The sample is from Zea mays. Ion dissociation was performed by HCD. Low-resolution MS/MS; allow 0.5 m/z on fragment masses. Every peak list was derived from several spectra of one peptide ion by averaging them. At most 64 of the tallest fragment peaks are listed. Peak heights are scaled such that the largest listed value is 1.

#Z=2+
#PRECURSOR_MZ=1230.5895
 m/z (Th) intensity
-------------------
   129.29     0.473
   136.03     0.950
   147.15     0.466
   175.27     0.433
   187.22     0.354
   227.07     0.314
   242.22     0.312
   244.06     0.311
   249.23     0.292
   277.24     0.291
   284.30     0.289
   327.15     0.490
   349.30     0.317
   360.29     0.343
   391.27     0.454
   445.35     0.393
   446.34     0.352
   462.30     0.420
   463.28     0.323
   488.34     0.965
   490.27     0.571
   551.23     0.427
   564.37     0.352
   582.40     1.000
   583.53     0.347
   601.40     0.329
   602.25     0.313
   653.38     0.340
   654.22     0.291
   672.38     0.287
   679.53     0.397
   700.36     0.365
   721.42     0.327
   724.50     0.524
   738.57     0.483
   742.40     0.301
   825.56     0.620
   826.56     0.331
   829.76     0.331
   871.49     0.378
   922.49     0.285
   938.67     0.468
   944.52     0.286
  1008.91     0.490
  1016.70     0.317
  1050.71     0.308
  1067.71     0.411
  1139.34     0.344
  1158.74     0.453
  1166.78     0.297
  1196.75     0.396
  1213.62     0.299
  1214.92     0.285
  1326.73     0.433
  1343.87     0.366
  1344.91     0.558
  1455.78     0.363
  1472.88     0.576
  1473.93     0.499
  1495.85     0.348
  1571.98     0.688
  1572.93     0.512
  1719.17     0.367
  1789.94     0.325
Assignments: 129.29 is y_1-H2O; 147.15 is y_1; 242.22 is y_2-H2O; 327.15 is b_4-H2O; 445.35 is y_4; 490.27 is b_5-H2O; 564.37 is y_5-H2O; 582.40 is y_5; 583.53 is y_5 isotope; 653.38 is b_6-H2O; 672.38 is y_12++; 724.50 is b_7-H2O; 738.57 is y_7; 742.40 is b_7; 825.56 is y_8; 826.56 is y_8 isotope; 871.49 is b_8-H2O; 938.67 is y_9; 1067.71 is y_10; 1196.75 is y_11; 1343.87 is y_12; 1472.88 is y_13; 1473.93 is y_13 isotope; 1571.98 is y_14; 1572.93 is y_14 isotope; 1719.17 is y_15; 1789.94 is y_16
First choice: ETGGYYAFVEFEELSGVHNALK [almost certain]
Mods: none
Matched intensity: 46%
Backbone bonds with an ion: 13 of 21
Order not shown by the fragments: E1-Y6, G16-V17, N19-L21